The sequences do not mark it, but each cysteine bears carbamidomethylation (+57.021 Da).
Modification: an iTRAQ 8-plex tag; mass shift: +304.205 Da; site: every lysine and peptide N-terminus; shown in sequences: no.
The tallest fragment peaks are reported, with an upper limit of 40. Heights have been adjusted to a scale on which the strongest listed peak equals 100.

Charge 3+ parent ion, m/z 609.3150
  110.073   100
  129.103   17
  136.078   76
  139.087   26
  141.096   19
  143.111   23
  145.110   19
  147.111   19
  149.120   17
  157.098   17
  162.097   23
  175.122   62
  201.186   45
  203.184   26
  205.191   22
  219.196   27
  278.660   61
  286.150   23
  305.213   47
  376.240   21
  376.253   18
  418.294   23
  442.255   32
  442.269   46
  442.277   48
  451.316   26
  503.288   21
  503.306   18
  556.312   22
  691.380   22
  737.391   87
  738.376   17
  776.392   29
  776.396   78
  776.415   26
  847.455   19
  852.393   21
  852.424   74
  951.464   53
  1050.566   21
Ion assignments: 110.073 (imm. H), 737.391 (y6), 776.396 (b4), 136.078 (imm. Y), 852.424 (y7), 175.122 (y1), 278.660 (b2++), 305.213 (intact tag), 442.269 (b1), 286.150 (y2-NH3), 556.312 (b2), 691.380 (a3), 503.288 (y4), 1050.566 (y9), 157.098 (internal GV), 129.103 (internal GV-CO)
Call: HNYGVVDSFTVQR - 99%
Modifications: only the fixed ones | Chemical formula: C74[13C]7H124N23[15N]O24 | Calculated monoisotopic mass: 1824.9426 Da | Error: -10.6 ppm | Bond coverage: 7 of 12 | Source protein: MHC class II antigen beta chain (Feca-DRB, C6ZK77) | Residues: 110-122 | Protein's organism: Felis catus | Observed mass: 1824.923 Da

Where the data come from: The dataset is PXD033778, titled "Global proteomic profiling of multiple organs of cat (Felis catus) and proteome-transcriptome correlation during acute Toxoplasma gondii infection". This sample is of Felis catus origin. Sample conditions: time: 7 days post-infection. The digestion used trypsin. Tandem mass spectra were obtained on TripleTOF 5600.